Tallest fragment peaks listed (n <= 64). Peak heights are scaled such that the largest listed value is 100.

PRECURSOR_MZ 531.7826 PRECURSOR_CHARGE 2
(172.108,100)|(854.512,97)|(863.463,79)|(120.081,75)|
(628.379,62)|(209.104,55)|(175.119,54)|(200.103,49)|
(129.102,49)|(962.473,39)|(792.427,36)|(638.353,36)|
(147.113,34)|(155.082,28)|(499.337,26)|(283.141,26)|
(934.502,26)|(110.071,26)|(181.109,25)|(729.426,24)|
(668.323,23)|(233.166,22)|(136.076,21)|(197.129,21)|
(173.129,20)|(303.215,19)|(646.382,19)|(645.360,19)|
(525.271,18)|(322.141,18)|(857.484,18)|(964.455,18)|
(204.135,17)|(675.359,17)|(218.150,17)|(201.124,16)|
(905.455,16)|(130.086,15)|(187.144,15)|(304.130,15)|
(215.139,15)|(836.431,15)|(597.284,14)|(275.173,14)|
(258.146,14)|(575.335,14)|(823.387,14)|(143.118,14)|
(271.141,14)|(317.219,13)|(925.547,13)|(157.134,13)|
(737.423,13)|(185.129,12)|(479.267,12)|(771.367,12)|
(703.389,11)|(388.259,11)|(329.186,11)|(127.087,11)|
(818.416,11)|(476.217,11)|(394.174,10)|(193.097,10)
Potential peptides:
  [Carbamidomethyl]-AAAFEQLQK, likely
Matched peaks: 172.108 -> a2; 863.463 -> y7; 120.081 -> F immonium; 200.103 -> b2; 129.102 -> y1-H2O; 792.427 -> y6; 147.113 -> y1; 934.502 -> y8; 645.360 -> y5; 130.086 -> y1-NH3; 275.173 -> y2; 258.146 -> y2-NH3; 271.141 -> b3; 771.367 -> b7-NH3; 388.259 -> y3; 476.217 -> internal AFEQ

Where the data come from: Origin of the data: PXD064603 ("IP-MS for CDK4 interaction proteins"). Species of origin: Homo sapiens. Recorded for this sample: strain: HEK-293T; material: cells; genotype: Flag empty vector; treatment: anti-Flag immunoprecipitation; time: 48 h after transfection; extract: Flag M2-agarose pull-down, SDS-PAGE. Protease: trypsin. The fragmentation method was HCD, and the measurements were made on Orbitrap Fusion Lumos.